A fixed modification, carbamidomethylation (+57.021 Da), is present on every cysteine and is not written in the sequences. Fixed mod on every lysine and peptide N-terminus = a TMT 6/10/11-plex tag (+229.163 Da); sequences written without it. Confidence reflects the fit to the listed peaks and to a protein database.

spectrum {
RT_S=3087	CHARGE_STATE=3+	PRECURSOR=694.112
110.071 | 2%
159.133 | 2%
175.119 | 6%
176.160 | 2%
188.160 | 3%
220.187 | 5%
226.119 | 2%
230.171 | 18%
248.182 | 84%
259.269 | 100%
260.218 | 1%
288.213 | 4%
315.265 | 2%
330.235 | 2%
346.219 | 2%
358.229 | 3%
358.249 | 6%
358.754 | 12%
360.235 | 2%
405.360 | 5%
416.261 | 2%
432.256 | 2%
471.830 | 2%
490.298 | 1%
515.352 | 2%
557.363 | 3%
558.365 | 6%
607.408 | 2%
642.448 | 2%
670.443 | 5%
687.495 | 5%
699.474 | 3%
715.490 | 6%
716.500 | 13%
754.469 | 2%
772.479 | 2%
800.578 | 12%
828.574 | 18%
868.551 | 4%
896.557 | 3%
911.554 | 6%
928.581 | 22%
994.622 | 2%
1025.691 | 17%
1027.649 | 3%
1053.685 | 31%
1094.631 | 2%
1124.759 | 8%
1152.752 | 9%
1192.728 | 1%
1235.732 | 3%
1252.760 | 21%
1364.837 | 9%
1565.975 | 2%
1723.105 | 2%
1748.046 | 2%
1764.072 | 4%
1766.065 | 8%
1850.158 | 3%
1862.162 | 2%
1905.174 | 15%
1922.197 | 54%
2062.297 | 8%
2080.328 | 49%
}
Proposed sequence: QKLPQVPDALKR
Probability: 0.99
Modifications: only the fixed ones; Calculated mass: 2079.3137 Da; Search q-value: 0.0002; Protein's organism: Bacillus subtilis; Residues whose order the peaks leave open: P4-Q5, P7-D8, A9-K11
Peak identities: 175.12 -> y1, 230.17 -> intact tag, 330.24 -> a1, 358.23 -> b1, 358.25 -> b2++, 358.75 -> y4++, 515.35 -> y2-NH3, 687.50 -> a2, 699.47 -> y4-NH3, 715.49 -> b2, 716.50 -> y4, 754.47 -> int PDALK, 800.58 -> a3, 828.57 -> b3, 911.55 -> y6-NH3, 928.58 -> y6, 1025.69 -> a5, 1027.65 -> y7, 1053.69 -> b5, 1124.76 -> a6, 1152.75 -> b6, 1235.73 -> y9-NH3, 1252.76 -> y9, 1364.84 -> b8, 1723.11 -> y11, 2080.33 -> precursor

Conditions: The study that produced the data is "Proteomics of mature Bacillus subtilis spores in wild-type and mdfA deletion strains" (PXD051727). Sample source (organism): Bacillus subtilis PY79. Proteolysis was carried out with trypsin. These spectra were measured on Orbitrap Fusion.